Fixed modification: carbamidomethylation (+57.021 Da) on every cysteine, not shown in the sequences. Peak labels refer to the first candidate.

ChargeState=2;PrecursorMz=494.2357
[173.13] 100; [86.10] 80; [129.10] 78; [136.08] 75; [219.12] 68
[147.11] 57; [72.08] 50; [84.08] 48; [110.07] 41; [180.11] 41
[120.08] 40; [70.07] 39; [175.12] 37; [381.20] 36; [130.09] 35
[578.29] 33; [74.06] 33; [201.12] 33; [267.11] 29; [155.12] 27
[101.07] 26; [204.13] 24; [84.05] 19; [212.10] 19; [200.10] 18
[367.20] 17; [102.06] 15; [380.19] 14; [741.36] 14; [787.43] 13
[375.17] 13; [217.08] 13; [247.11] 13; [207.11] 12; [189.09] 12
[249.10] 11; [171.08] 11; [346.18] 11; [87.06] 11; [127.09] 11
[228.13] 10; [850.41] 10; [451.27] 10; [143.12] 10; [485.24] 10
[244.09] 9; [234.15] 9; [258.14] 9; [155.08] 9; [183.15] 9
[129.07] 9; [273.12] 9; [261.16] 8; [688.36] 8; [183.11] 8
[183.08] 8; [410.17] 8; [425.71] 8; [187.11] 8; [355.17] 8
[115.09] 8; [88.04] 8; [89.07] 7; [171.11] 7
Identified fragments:
147.11,y1
204.13,y2
367.20,y3
578.29,y5
741.36,y6
247.11,b2
410.17,b3
129.10,y1-H2O
130.09,y1-NH3
187.11,y2-NH3
183.11,b2-CH4SO
346.18,b3-CH4SO
219.12,a2
375.17,int YPN
70.07,P immonium
72.08,V immonium
84.08,K-NH3 immonium
87.06,N immonium
136.08,Y immonium
Peptide: M[Oxidation]VYPNYGK (prob. 99%)
Modifications: oxidation on M1
Calculated mass: 986.4532 Da
Error: +3.7 ppm
Explained intensity: 41%
Protein match: NCAM (Neural cell adhesion molecule) homolog (ncam-1, Q8MQ86)
Precursor neutral mass: 986.457 Da

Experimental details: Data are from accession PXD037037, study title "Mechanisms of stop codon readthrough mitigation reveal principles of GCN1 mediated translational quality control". Species listed for the study: Caenorhabditis elegans and Homo sapiens. Digestion enzyme: trypsin. The fragmentation method was HCD, and the measurements were made on Q Exactive HF.